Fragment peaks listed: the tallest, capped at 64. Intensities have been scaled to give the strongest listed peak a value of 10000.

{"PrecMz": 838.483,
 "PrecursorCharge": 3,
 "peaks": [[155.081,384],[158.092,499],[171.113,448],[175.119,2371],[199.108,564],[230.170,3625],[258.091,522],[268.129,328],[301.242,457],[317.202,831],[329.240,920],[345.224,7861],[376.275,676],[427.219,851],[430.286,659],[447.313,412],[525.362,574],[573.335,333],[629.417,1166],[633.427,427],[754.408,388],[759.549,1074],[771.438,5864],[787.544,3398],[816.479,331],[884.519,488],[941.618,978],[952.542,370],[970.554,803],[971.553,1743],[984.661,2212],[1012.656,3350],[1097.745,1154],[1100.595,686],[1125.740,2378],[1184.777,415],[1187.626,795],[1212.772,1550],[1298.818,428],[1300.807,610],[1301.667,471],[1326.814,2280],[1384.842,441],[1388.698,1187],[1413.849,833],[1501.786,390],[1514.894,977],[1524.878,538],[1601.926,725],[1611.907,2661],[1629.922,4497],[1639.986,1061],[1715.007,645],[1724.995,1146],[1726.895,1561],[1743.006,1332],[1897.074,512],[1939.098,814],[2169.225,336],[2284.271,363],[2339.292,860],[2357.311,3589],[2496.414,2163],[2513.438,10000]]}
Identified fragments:
- int. PG, 155.081
- y1-NH3, 158.092
- int. GL, 171.113
- y1, 175.119
- int. PT, 199.108
- whole tag, 230.170
- b1, 317.202
- y3, 345.224
- int. ESIP, 427.219
- b2, 430.286
- y5, 573.335
- y7-NH3, 754.408
- a3, 759.549
- y7, 771.438
- b3, 787.544
- y8, 884.519
- b5, 941.618
- y9, 971.553
- a6, 984.661
- b6, 1012.656
- a7, 1097.745
- y10, 1100.595
- b7, 1125.740
- a8, 1184.777
- y11, 1187.626
- b8, 1212.772
- a9, 1298.818
- y12, 1301.667
- b9, 1326.814
- y13, 1388.698
- b10, 1413.849
- y14, 1501.786
- b11-H2O, 1524.878
- a12, 1601.926
- b12-H2O, 1611.907
- b12, 1629.922
- a13, 1715.007
- b13-H2O, 1724.995
- y17, 1726.895
- b13, 1743.006
- b17, 2169.225
- p, 2513.438
What it could be:
1. [TMT6plex]-SLK[TMT6plex]PGALSNSESIPTIDGLR - 0.99
Modifications: a TMT 6/10/11-plex tag on the N-terminus and a TMT 6/10/11-plex tag on K3
Chemical formula: C104[13C]8H191N27[15N]2O35
Matched intensity: 80%
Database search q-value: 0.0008
Residues whose order the peaks leave open: P4-G5, P14-T15, I16-D17, G18-L19

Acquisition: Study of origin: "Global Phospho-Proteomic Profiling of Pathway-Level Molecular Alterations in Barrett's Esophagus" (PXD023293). The sample derives from Homo sapiens. Proteolysis: trypsin. Mass spectrometer: Q Exactive HF-X. Processing: isotope clusters collapsed and converted to charge 1; other peaks left as measured.